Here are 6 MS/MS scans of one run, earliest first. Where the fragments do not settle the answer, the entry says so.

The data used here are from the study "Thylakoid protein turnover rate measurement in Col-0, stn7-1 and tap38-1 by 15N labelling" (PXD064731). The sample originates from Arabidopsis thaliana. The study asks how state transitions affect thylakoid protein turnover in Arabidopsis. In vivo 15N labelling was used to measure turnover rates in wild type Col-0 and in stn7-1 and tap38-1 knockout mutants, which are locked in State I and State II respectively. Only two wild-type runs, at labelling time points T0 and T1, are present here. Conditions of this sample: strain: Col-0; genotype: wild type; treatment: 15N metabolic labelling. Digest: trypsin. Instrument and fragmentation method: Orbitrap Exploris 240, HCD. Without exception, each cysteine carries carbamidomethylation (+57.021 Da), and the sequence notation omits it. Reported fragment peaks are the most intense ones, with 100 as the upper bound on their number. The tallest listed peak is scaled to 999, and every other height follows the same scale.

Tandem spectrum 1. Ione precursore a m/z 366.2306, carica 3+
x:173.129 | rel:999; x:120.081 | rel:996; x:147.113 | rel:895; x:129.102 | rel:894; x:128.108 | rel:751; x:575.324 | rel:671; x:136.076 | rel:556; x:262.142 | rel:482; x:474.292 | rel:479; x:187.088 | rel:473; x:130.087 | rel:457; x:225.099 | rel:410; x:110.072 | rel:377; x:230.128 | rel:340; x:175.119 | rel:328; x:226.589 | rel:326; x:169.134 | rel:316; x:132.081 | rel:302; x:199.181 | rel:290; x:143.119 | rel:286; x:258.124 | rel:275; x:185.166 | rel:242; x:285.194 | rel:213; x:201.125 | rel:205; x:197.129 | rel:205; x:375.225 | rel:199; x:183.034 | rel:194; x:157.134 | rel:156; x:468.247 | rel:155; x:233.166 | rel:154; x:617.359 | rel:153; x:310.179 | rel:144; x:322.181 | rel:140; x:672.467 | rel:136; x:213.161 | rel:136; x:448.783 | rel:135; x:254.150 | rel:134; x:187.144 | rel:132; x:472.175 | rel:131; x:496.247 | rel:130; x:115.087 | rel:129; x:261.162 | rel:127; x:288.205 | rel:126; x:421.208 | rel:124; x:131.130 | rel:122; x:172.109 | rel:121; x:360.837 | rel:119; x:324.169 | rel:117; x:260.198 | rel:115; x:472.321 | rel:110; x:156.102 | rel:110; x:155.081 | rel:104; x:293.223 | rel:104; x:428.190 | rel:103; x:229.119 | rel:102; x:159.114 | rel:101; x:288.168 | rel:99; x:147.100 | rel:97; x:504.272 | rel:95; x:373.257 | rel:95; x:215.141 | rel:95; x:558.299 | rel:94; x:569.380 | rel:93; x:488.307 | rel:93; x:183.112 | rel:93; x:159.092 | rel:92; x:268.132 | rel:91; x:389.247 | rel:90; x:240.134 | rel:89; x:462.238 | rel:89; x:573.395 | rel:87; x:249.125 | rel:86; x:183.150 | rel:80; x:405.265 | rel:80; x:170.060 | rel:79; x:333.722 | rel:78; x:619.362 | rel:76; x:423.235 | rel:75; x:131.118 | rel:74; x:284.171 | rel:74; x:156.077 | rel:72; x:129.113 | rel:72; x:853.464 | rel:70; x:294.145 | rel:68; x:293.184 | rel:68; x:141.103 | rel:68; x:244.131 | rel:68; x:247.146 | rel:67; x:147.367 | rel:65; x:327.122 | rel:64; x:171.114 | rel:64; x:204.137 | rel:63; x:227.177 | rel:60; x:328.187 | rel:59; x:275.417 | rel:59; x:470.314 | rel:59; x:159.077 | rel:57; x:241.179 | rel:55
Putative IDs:
#1 SISHVVITLK [85%]
Modifications: none
Share of listed intensity explained: 23%
Bond coverage: 6 of 9
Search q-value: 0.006
Order not fixed by the main ion series: S1-I2, V6-T8
Marked peaks: 110.072 is immonium H, 129.102 is y1-H2O, 130.087 is y1-NH3, 147.113 is y1, 173.129 is a2, 183.112 is b2-H2O, 201.125 is b2, 260.198 is y2, 405.265 is y7++, 448.783 is y8++, 573.395 is y5, 672.467 is y6

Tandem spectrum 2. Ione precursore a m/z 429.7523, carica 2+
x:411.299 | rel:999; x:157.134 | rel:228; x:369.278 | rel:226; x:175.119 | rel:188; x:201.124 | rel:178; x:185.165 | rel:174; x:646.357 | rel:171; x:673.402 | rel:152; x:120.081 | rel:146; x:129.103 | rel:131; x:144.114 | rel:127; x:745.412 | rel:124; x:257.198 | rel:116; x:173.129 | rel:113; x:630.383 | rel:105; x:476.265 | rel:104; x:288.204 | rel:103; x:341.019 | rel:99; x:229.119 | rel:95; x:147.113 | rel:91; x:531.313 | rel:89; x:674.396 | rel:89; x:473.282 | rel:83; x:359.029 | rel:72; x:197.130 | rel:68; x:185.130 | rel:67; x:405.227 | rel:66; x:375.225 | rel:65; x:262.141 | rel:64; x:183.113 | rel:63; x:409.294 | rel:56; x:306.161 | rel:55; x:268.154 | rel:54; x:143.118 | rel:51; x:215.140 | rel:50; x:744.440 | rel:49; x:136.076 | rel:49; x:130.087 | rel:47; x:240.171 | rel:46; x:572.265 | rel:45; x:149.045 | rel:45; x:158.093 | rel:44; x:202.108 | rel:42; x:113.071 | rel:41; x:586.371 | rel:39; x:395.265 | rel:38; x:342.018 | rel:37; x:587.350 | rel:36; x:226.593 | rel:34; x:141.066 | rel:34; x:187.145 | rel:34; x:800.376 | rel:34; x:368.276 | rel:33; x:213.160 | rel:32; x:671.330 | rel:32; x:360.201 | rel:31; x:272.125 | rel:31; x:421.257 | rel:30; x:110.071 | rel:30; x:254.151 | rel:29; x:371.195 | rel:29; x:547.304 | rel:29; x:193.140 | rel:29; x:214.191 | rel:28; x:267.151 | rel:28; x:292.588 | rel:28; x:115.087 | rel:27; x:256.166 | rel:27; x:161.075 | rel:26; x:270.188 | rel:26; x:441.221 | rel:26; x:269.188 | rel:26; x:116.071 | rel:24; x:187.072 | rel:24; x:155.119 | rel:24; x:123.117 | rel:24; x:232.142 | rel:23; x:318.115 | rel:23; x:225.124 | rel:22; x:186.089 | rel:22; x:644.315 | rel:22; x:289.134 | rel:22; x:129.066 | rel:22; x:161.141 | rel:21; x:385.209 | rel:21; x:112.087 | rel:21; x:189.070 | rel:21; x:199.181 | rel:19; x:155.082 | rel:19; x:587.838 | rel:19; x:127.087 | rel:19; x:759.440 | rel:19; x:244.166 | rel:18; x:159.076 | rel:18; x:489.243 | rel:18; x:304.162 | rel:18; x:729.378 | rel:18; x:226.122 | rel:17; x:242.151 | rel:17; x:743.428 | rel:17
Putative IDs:
#1 IDVGVIDK [90%]
Modifications: none
Share of listed intensity explained: 16%
Bond coverage: 7 of 7
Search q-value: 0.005
Order not fixed by the main ion series: none
Marked peaks: 129.103 is y1-H2O, 130.087 is y1-NH3, 147.113 is y1, 201.124 is a2, 229.119 is b2, 262.141 is y2, 375.225 is y3, 385.209 is b4, 531.313 is y5, 630.383 is y6, 745.412 is y7

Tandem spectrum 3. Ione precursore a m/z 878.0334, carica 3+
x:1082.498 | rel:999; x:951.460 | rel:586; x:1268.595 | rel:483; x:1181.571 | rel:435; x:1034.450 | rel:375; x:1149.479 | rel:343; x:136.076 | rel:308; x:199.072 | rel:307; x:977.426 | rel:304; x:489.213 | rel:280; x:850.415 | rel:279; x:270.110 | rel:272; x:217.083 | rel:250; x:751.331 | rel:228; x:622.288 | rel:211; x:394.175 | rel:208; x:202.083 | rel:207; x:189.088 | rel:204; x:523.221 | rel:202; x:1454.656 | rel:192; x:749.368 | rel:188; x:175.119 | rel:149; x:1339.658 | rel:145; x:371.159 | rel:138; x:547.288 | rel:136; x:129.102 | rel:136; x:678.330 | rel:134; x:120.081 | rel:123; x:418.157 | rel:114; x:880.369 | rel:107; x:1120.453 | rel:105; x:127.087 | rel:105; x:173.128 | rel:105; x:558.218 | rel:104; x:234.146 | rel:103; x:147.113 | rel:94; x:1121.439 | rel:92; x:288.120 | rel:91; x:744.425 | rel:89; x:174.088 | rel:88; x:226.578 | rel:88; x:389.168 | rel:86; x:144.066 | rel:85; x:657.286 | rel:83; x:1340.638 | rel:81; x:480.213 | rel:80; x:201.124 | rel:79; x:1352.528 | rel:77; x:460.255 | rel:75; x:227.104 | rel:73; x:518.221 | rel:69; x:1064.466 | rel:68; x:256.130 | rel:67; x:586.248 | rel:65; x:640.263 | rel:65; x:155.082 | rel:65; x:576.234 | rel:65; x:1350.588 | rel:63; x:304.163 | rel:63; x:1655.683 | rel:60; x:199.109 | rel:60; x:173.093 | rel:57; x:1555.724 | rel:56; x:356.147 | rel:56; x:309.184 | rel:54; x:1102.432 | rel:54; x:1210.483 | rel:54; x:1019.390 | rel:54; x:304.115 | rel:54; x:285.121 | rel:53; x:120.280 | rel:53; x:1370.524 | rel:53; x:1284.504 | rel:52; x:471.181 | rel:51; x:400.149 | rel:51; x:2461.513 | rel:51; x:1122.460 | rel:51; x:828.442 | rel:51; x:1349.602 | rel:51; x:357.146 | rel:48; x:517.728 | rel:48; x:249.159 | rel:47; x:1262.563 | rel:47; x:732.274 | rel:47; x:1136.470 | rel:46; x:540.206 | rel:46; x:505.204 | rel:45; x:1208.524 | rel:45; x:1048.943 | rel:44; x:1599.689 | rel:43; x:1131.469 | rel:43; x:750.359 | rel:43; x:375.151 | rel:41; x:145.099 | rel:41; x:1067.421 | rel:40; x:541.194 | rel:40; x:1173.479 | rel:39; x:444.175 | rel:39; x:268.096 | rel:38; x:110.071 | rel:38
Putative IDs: none found

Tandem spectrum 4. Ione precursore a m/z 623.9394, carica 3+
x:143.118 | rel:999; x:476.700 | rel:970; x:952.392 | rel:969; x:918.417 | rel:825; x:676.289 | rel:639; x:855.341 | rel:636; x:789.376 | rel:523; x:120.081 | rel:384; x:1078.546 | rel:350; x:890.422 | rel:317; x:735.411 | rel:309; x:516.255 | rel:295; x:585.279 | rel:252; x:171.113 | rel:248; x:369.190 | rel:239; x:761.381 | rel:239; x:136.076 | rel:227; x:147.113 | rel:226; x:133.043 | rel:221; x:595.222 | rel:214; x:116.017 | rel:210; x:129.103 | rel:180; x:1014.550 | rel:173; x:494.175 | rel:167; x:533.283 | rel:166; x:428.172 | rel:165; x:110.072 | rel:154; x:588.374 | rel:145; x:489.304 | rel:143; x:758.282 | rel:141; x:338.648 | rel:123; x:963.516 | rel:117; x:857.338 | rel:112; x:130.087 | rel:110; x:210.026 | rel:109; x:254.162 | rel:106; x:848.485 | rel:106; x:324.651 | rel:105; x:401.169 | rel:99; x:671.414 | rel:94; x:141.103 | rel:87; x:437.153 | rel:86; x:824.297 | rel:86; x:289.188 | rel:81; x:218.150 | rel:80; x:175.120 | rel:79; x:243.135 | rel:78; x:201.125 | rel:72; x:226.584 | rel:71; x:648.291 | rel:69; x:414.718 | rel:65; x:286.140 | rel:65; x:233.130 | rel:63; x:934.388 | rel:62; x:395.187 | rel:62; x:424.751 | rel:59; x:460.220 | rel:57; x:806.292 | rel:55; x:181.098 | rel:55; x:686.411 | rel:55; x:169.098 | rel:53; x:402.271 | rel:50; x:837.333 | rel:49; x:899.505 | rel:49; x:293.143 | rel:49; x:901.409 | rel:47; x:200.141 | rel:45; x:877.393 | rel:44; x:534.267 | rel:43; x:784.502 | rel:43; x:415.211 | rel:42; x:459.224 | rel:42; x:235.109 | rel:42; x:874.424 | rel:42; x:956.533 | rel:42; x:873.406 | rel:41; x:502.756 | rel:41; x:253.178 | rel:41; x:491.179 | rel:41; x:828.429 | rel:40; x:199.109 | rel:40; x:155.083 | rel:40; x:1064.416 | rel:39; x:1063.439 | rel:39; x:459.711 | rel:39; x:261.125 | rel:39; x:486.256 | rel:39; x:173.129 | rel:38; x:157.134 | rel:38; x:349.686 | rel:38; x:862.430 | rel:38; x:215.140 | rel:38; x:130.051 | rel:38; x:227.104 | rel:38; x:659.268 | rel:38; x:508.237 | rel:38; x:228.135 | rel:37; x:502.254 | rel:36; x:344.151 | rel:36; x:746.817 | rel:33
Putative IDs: no peptide assigned
Several fragments fit a peptide of similar m/z: GIDDIM[Oxidation]VSLAAK, charge 2, m/z 624.83; its peaks: 147.113 is y1, 171.113 is b2, 218.150 is y2, 286.140 is b3, 289.188 is y3, 401.169 is b4, 402.271 is y4, 489.304 is y5, 588.374 is y6, 735.411 is y7, 963.516 is y9, 1078.546 is y10

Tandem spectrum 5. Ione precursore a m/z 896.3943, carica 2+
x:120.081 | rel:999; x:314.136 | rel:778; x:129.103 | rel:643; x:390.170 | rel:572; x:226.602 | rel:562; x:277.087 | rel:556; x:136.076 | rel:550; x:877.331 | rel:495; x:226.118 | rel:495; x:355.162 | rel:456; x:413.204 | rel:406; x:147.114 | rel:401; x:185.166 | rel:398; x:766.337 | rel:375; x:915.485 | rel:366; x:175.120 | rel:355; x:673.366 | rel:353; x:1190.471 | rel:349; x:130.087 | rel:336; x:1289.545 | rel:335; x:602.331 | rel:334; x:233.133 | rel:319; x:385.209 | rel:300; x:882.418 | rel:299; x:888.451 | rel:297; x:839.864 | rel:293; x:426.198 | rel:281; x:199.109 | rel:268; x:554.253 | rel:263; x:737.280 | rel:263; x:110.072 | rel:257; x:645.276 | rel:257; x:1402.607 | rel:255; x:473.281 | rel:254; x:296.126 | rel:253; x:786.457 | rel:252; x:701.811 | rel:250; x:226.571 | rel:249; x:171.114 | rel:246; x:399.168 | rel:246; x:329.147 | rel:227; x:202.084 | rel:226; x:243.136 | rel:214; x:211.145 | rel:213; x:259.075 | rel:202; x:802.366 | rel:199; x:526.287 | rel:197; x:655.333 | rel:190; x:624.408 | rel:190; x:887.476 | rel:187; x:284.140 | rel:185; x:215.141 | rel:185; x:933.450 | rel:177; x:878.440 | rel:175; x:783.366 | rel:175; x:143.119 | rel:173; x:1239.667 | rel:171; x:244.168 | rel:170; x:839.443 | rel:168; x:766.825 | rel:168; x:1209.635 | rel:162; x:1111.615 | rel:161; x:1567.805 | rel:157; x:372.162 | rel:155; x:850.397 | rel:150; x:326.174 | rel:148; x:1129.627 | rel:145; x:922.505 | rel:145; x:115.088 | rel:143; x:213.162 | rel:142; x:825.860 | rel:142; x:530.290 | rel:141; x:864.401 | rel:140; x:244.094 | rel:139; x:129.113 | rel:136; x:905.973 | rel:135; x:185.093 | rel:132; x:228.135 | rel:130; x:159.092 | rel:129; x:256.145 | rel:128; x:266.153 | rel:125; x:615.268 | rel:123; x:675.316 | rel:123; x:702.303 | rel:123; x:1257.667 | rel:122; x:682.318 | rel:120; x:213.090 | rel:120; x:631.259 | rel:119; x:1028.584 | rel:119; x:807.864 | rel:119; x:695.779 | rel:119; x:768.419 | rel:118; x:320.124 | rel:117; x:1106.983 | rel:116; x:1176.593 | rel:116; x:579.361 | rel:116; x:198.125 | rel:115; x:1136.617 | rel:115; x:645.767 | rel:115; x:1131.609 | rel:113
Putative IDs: not identified

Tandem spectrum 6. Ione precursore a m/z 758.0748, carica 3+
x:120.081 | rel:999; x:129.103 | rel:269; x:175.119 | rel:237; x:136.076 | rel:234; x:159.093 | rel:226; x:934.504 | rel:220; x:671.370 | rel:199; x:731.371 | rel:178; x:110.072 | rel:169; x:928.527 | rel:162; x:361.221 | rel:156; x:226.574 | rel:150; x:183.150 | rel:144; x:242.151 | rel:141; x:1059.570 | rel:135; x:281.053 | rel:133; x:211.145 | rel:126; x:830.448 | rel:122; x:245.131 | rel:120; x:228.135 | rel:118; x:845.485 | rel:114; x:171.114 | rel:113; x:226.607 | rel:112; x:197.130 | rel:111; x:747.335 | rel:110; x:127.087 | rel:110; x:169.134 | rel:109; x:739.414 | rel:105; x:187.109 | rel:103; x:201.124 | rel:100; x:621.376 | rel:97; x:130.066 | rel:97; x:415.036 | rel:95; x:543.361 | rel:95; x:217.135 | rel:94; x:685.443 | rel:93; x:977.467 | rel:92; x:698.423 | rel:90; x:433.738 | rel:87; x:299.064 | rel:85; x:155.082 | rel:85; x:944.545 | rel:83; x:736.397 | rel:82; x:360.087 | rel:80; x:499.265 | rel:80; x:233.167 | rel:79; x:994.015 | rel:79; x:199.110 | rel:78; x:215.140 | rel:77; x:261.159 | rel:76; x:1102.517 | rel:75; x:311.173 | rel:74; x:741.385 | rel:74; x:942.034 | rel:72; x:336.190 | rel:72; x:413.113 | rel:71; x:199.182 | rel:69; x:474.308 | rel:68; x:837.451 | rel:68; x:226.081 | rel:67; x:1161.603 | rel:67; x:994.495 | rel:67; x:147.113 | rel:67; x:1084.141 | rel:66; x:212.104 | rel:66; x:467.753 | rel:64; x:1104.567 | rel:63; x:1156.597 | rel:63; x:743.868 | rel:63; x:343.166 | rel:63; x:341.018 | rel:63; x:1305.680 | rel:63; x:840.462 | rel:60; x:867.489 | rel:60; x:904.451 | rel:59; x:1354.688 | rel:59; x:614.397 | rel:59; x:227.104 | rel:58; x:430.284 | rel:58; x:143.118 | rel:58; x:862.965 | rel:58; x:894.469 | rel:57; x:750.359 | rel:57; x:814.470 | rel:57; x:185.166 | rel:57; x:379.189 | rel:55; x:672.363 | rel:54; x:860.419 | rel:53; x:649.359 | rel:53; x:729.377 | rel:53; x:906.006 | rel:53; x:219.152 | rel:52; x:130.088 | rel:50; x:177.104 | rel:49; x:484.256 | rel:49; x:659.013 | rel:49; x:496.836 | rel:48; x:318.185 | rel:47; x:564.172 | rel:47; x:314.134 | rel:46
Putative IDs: no confident match